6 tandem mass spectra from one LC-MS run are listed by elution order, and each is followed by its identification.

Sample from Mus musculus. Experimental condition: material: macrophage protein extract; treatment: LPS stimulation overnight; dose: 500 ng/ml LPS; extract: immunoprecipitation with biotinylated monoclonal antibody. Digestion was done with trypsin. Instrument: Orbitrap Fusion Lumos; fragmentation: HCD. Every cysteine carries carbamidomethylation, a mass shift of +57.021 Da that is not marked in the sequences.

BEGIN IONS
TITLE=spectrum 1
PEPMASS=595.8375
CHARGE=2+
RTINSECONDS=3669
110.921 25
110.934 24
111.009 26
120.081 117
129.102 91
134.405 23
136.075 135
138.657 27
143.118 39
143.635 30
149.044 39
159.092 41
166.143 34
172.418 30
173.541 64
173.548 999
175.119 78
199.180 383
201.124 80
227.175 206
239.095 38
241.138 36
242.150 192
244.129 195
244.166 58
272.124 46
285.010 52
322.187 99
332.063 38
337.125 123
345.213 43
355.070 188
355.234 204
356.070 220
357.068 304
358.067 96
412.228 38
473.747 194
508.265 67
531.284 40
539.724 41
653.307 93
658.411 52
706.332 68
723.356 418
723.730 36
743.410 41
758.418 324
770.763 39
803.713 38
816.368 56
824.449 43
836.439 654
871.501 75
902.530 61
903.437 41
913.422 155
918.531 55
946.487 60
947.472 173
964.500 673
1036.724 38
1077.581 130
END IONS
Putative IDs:
1) ILQLQSWFR 0.99
Elemental formula: C57H87N15O13; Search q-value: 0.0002; From protein: Unconventional myosin-IXb (Myo9b, Q9QY06); Residues: 960-968; Taxon: Mus musculus
Peaks accounted for: {"Imm-F": 120.08, "Imm-W": 159.09, "y1": 175.12, "a2": 199.18, "b2": 227.18, "internal LQ": 242.15, "y2": 322.19, "b3": 355.23, "y7-H2O^2+": 473.75, "y3": 508.27, "y5-NH3": 706.33, "y5": 723.36, "y6": 836.44, "y7-H2O": 946.49, "y7-NH3": 947.47, "y7": 964.50, "y8": 1077.58}

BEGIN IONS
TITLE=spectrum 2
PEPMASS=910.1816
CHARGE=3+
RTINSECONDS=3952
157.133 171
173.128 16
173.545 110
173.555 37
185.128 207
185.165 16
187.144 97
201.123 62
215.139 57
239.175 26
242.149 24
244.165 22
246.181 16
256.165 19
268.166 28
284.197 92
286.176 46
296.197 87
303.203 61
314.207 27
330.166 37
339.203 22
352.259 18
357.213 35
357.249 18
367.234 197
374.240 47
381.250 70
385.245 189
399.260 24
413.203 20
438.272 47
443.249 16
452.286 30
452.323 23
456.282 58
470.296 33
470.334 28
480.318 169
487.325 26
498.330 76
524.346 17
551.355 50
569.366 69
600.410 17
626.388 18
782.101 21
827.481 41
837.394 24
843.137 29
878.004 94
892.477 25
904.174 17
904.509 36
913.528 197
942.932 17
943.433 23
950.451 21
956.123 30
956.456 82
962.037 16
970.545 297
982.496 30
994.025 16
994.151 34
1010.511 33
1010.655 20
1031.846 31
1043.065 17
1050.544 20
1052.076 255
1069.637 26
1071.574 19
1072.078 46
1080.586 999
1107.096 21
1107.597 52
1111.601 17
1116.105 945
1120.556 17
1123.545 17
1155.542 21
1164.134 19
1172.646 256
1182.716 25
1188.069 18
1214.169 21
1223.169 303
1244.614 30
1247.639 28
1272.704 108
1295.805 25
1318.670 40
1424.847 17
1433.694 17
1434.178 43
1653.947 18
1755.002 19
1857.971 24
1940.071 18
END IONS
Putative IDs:
1) AIVTLAGYNATTQEILRPSELLAGVK 0.99
Elemental formula: C122H206N32O38; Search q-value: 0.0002; From protein: Nck-associated protein 1-like (Nckap1l, Q8K1X4); Residues: 720-745; Taxon: Mus musculus
Peaks accounted for: {"a2": 157.13, "internal VT-CO": 173.13, "b2": 185.13, "internal TL-CO": 187.14, "internal VT": 201.12, "internal TL": 215.14, "internal LAG": 242.15, "y5^2+": 244.17, "y2": 246.18, "b3": 284.20, "y3-NH3": 286.18, "internal IVT-H2O": 296.20, "y3": 303.20, "internal IVT": 314.21, "internal SEL": 330.17, "y4-NH3": 357.21, "a4": 357.25, "b4-H2O": 367.23, "y4": 374.24, "b4": 385.25, "internal SELL": 443.25, "y5-NH3": 470.30, "a5": 470.33, "b5-H2O": 480.32, "y5": 487.33, "b5": 498.33, "b6-H2O": 551.36, "b6": 569.37, "y6": 600.41, "b7": 626.39, "y15^2+": 827.48, "y16^2+": 878.00, "p-H2O^3+": 904.17, "p-NH3^3+": 904.51, "y9": 913.53, "y18-NH3^2+": 962.04, "y18^2+": 970.55, "y19-H2O^2+": 1043.07, "y19^2+": 1052.08, "y10": 1069.64, "y20-H2O^2+": 1071.57, "y20-NH3^2+": 1072.08, "y20^2+": 1080.59, "y21-H2O^2+": 1107.10, "y21-NH3^2+": 1107.60, "y21^2+": 1116.11, "y22-NH3^2+": 1164.13, "y22^2+": 1172.65, "y11": 1182.72, "y23-H2O^2+": 1214.17, "y23^2+": 1223.17, "y24^2+": 1272.70, "y12": 1295.81, "y13": 1424.85, "y15": 1653.95, "y16": 1755.00, "y18": 1940.07}

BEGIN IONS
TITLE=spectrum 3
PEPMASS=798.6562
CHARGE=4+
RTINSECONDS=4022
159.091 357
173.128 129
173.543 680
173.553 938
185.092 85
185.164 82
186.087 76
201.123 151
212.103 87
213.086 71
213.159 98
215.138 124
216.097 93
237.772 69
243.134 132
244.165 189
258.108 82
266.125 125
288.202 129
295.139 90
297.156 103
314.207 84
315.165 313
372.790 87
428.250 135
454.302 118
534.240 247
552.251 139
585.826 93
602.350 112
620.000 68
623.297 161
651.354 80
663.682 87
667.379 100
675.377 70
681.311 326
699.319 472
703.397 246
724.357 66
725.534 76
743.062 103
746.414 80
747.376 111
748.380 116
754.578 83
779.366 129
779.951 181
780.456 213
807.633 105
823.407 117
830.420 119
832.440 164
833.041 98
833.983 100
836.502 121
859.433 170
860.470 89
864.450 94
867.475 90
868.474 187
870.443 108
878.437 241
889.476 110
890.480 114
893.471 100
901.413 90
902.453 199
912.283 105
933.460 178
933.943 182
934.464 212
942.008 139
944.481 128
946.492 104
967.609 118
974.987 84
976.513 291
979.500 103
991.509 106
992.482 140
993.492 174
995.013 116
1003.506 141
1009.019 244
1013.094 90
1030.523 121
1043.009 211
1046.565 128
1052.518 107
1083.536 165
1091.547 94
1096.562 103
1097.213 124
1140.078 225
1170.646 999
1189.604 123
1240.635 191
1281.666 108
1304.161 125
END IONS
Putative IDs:
1) LGAKEDFLEIQNHPFFESLSWTDLVQK 0.90
Elemental formula: C148H219N35O44; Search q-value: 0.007; From protein: Serine/threonine-protein kinase Sgk3 (Sgk3, Q9ERE3); Residues: 404-430; Taxon: Mus musculus
Peaks accounted for: {"Imm-W": 159.09, "y4^2+": 244.17, "y5": 602.35, "y6": 703.40, "b13^2+": 748.38, "b15^2+": 870.44, "y7": 889.48, "y7 13C": 890.48, "y8": 976.51, "b9": 1003.51, "b18-H2O^2+": 1043.01}

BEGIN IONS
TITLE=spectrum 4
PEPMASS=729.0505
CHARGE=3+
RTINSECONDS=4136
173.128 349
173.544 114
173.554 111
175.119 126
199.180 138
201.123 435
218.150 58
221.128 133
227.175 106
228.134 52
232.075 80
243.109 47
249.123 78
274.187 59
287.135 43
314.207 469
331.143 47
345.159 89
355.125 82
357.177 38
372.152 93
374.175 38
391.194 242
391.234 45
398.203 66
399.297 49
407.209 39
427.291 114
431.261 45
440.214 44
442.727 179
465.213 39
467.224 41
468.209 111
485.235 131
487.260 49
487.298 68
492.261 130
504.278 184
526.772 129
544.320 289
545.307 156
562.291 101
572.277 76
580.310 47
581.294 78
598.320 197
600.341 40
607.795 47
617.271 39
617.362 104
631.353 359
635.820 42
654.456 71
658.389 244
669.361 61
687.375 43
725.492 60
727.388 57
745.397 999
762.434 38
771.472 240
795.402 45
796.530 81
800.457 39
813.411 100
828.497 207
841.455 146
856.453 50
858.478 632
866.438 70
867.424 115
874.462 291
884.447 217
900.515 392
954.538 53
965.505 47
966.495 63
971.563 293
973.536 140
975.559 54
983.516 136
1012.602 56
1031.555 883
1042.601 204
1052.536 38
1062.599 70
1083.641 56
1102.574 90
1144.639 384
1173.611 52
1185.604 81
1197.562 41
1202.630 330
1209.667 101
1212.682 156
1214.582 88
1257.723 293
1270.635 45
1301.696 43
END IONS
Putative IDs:
1) QNEIISQAVCALLNSGGGVVR 0.99
Elemental formula: C91H157N29O31S; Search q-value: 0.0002
Peaks accounted for: {"y1": 175.12, "b2": 243.11, "y2": 274.19, "internal SQA": 287.14, "internal IIS": 314.21, "internal AVC": 331.14, "internal CAL": 345.16, "b3-NH3": 355.13, "internal NEI": 357.18, "b3": 372.15, "b4-H2O": 467.22, "b4-NH3": 468.21, "b4": 485.24, "y5": 487.30, "y6": 544.32, "b5-H2O": 580.31, "b5-NH3": 581.29, "b5": 598.32, "y7": 631.35, "y8-H2O": 727.39, "y8": 745.40, "b7-H2O": 795.40, "b7": 813.41, "y9-NH3": 841.46, "a8": 856.45, "y9": 858.48, "b8-H2O": 866.44, "b8-NH3": 867.42, "b8": 884.45, "y10-NH3": 954.54, "b9-H2O": 965.51, "b9-NH3": 966.50, "y10": 971.56, "b9": 983.52, "y11": 1042.60, "y12-NH3": 1185.60, "b11-NH3": 1197.56, "y12": 1202.63, "b11": 1214.58, "y13": 1301.70}
Apparently also in the isolation window: TFFSFPAVVAPFK (2+, m/z 729.39): b2 249.12, y3 391.23, y8 828.50, y10 1062.60, y11 1209.67

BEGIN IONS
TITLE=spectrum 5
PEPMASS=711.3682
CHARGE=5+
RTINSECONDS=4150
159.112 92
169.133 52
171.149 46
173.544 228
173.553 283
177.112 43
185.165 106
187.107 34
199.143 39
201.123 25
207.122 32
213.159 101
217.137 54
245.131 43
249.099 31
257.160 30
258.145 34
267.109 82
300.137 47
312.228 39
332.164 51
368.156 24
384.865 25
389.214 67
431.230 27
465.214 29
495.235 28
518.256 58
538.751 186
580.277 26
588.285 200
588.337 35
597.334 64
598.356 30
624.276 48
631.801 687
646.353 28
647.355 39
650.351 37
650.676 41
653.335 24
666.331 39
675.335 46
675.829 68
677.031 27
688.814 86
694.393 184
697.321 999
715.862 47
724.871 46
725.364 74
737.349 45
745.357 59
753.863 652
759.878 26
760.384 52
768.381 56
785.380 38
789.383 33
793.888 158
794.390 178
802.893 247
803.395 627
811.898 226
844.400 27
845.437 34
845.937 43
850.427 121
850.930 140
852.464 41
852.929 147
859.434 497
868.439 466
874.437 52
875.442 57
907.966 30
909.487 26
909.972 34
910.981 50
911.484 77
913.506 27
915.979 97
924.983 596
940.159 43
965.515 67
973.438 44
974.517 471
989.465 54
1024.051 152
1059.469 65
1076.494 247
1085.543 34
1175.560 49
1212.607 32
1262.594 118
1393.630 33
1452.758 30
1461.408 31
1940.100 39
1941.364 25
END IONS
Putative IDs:
1) EHTQQLSFLQHVSSIIVVLMSVSDNNKENQK 0.99
Elemental formula: C153H250N44O51S; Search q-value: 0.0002; From protein: Interferon-induced very large GTPase 1 (Gvin1, Q80SU7); Residues: 1136-1166; Taxon: Mus musculus
Peaks accounted for: {"internal VS-CO": 159.11, "internal VV-CO": 171.15, "internal IV-CO": 185.17, "internal VS": 187.11, "internal VV": 199.14, "internal LS": 201.12, "internal IV": 213.16, "internal LM-CO": 217.14, "internal LM": 245.13, "b2-H2O": 249.10, "y2-H2O": 257.16, "y2-NH3": 258.15, "b2": 267.11, "internal IVV": 312.23, "internal LMS": 332.16, "b3": 368.16, "y3": 389.21, "internal VLMS": 431.23, "y12^3+": 465.21, "y8^2+": 495.24, "y4": 518.26, "y9^2+": 538.75, "y10^2+": 588.29, "b5": 624.28, "y11^2+": 631.80, "y5": 646.35, "b11-H2O^2+": 666.33, "b11^2+": 675.34, "y12-NH3^2+": 688.81, "y12^2+": 697.32, "b12-H2O^2+": 715.86, "b12^2+": 724.87, "b6": 737.35, "y13-NH3^2+": 745.36, "y13^2+": 753.86, "b13^2+": 768.38, "y14-H2O^2+": 794.39, "b14-H2O^2+": 802.89, "y14^2+": 803.40, "b14^2+": 811.90, "y15^2+": 852.93, "b15-H2O^2+": 859.43, "b15^2+": 868.44, "y7": 874.44, "y7 13C": 875.44, "b16-H2O^2+": 915.98, "b16^2+": 924.98, "b17-H2O^2+": 965.52, "b17^2+": 974.52, "y8": 989.47, "b18^2+": 1024.05, "y9-NH3": 1059.47, "y9": 1076.49, "y10": 1175.56, "b10": 1212.61, "y11": 1262.59, "y12": 1393.63}

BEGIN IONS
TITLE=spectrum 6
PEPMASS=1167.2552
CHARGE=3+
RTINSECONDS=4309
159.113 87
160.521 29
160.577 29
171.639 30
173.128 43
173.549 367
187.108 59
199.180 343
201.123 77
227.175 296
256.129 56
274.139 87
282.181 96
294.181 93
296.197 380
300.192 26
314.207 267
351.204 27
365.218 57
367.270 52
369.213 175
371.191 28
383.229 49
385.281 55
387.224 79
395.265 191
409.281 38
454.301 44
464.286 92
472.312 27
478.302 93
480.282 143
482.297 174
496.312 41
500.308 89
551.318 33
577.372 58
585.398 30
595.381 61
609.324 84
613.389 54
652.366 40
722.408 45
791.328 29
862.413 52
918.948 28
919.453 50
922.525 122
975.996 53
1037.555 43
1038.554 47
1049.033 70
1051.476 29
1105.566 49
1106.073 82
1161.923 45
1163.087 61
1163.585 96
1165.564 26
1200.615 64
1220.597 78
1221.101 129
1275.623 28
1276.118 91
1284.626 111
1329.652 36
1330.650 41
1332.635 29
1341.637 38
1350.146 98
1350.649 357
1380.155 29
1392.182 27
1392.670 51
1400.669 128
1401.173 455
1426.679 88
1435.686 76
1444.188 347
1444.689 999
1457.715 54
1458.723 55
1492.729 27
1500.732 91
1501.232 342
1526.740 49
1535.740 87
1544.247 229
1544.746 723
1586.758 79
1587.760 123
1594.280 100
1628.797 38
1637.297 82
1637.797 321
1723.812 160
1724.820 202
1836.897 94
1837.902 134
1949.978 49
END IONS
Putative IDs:
1) ILSVSLSTMQDDIFILHEQEYDSLLESVFK 0.99
Elemental formula: C158H247N35O52S; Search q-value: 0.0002; From protein: Unconventional myosin-Ie (Myo1e, E9Q634); Residues: 821-850; Taxon: Mus musculus
Peaks accounted for: {"internal SV-CO": 159.11, "internal LS-CO": 173.13, "internal SV": 187.11, "a2": 199.18, "internal LS": 201.12, "b2": 227.18, "internal SVS-H2O": 256.13, "internal SVS": 274.14, "internal LSV-H2O": 282.18, "y2": 294.18, "b3-H2O": 296.20, "internal LSV": 300.19, "b3": 314.21, "internal LSVS": 387.22, "b4-H2O": 395.27, "a5": 472.31, "y4": 480.28, "b5-H2O": 482.30, "b5": 500.31, "a6": 585.40, "b6-H2O": 595.38, "y5": 609.32, "b6": 613.39, "y6": 722.41, "y14^2+": 862.41, "y15^2+": 918.95, "y15^2+ 13C": 919.45, "y8": 922.53, "y9": 1037.56, "y9 13C": 1038.55, "y17^2+": 1049.03, "y18^2+": 1105.57, "y18^2+ 13C": 1106.07, "y19^2+": 1163.09, "y19^2+ 13C": 1163.59, "y10": 1200.62, "y20^2+": 1220.60, "y20^2+ 13C": 1221.10, "y21-H2O^2+": 1275.62, "y21-NH3^2+": 1276.12, "y21^2+": 1284.63, "y11": 1329.65, "y11 13C": 1330.65, "y22-NH3^2+": 1341.64, "y22^2+": 1350.15, "y23^2+": 1400.67, "y24-NH3^2+": 1435.69, "y24^2+": 1444.19, "y24^2+ 13C": 1444.69, "y12": 1457.72, "y12 13C": 1458.72, "y25^2+": 1500.73, "y26-NH3^2+": 1535.74, "y26^2+": 1544.25, "y26^2+ 13C": 1544.75, "y13": 1586.76, "y13 13C": 1587.76, "y28-NH3^2+": 1628.80, "y28^2+": 1637.30, "y14": 1723.81, "y14 13C": 1724.82, "y15": 1836.90, "y15 13C": 1837.90, "y16": 1949.98}